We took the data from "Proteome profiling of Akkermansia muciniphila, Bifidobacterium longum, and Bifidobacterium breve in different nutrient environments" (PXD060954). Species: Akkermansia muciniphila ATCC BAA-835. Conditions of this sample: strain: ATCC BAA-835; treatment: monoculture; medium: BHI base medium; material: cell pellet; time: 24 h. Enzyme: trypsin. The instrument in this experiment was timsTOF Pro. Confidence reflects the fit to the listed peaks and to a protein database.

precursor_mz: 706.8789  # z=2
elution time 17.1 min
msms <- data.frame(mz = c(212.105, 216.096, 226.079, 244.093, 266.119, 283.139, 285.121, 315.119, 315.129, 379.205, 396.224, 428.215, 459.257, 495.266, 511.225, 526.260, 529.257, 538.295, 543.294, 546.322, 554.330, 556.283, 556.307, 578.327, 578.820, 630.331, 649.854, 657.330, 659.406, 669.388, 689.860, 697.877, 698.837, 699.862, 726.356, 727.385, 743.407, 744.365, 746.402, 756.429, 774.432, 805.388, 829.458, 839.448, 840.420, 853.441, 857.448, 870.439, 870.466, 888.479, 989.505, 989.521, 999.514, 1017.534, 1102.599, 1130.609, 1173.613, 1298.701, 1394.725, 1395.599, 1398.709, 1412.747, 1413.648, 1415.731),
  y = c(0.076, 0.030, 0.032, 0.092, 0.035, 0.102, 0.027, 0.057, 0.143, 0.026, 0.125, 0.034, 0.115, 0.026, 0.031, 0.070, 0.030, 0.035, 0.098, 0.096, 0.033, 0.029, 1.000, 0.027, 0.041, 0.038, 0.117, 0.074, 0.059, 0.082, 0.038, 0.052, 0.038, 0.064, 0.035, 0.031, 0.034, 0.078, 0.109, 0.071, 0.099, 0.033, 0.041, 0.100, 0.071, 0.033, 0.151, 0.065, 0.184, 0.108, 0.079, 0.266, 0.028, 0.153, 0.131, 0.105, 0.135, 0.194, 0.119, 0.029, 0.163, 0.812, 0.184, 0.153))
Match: NPALFNSLPPSQK, probability 0.99
Mods: none
Molecular formula: C64H101N17O19
Error: -1.9 ppm
Matched intensity: 60%
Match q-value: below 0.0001
Measured neutral mass: 1411.743 Da
Peak annotations: 459.257: y4 | 556.307: y5 +P | 669.388: y6 +L | 756.429: y7 +S | 870.466: y8 +N | 1017.534: y9 +F | 1130.609: y10 +L | 1298.701: y12 +PA | 649.854: y12 2+ | 212.105: b2 +NP | 283.139: b3 +A | 396.224: b4 +L | 543.294: b5 +F | 657.330: b6 +N | 744.365: b7 +S | 857.448: b8 +L | 538.295: y5-H2O | 853.441: y8-NH3 | 999.514: y9-H2O | 266.119: b3-NH3 | 526.260: b5-NH3 | 726.356: b7-H2O | 839.448: b8-H2O | 840.420: b8-NH3 | 829.458: a8 | 697.877: prec-H2O 2+ | 1412.747: prec | 216.096: SQ internal